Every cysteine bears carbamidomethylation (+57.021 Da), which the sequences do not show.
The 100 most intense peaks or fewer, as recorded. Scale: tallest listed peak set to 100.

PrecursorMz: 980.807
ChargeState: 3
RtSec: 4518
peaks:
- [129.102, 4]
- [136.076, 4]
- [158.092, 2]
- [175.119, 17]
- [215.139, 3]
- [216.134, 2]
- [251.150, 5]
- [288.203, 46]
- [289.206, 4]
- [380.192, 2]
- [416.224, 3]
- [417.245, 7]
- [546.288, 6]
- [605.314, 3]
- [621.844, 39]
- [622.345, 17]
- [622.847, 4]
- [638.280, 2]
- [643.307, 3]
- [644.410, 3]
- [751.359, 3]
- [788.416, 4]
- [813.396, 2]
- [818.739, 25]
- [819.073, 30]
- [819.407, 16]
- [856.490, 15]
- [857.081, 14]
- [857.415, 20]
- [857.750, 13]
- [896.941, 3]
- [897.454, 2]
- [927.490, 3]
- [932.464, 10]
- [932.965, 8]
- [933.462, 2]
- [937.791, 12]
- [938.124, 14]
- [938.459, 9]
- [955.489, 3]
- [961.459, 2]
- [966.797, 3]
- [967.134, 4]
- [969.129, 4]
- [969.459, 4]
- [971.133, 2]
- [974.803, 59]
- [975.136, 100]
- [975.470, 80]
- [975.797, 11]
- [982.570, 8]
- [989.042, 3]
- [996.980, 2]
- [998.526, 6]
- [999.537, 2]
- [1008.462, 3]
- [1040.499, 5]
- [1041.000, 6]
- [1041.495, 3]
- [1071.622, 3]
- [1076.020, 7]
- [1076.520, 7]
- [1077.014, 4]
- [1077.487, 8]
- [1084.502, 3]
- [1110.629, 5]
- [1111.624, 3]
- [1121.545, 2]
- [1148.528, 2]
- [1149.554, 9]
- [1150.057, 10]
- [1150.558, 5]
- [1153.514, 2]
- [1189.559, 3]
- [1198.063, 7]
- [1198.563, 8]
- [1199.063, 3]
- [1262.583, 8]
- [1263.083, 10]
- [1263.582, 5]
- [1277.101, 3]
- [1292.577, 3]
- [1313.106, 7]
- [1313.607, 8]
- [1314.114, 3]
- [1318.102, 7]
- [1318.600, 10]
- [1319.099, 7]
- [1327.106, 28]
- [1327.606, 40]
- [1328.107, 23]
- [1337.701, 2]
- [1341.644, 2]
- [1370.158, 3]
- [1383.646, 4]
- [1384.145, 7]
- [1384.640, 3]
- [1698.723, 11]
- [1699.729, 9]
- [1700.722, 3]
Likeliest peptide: ELEDRFASEASGYQDNIARLEEEIR (confident, 99%)
Modifications: none | Formula: C124H194N36O47 | Protein match: Desmin (DES, P17661) | Neutral mass: 2939.399 Da | Residues whose order the peaks leave open: L2-E3, D4-R5, S11-G12, Y13-D15, N16-R19, L20-E21
Ion assignments:
immonium Y 136.08
y1-NH3 158.09
y1 175.12
a2 215.14
y2 288.20
y2 13C 289.21
y3 417.25
y4 546.29
y10++ 621.84
y10++ 13C 622.35
y10++ 13C2 622.85
b12-NH3++ 638.28
b5 643.31
y6 788.42
y22+++ 857.08
y22+++ 13C 857.42
y22+++ 13C2 857.75
y15++ 896.94
y7-NH3 927.49
y16++ 932.46
y16++ 13C 932.97
y16++ 13C2 933.46
y24+++ 937.79
y24+++ 13C 938.12
y24+++ 13C2 938.46
p-H2O+++ 974.80
p-H2O+++ 13C 975.14
p-H2O+++ 13C2 975.47
p-H2O+++ 13C3 975.80
y17++ 996.98
y8-NH3 998.53
y8-NH3 13C 999.54
y18++ 1040.50
y18++ 13C 1041.00
y18++ 13C2 1041.50
y19++ 1076.02
y19++ 13C 1076.52
y19++ 13C2 1077.01
b9 1077.49
y9-H2O 1110.63
y9-H2O 13C 1111.62
b10 1148.53
y20++ 1149.55
y20++ 13C 1150.06
y20++ 13C2 1150.56
b21-NH3++ 1189.56
b21++ 1198.06
b21++ 13C 1198.56
b21++ 13C2 1199.06
b22++ 1262.58
b22++ 13C 1263.08
b22++ 13C2 1263.58
b12 1292.58
b23-H2O++ 1318.10
b23-H2O++ 13C 1318.60
b23-H2O++ 13C2 1319.10
b23++ 1327.11
b23++ 13C 1327.61
b23++ 13C2 1328.11
b24++ 1383.65
b24++ 13C 1384.15
b24++ 13C2 1384.64
b15 1698.72
b15 13C 1699.73
b15 13C2 1700.72

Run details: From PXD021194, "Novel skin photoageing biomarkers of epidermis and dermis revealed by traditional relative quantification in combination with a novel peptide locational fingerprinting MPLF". The origin of the sample is Homo sapiens. The proteins underwent trypsin digestion. The spectra were recorded on Q Exactive.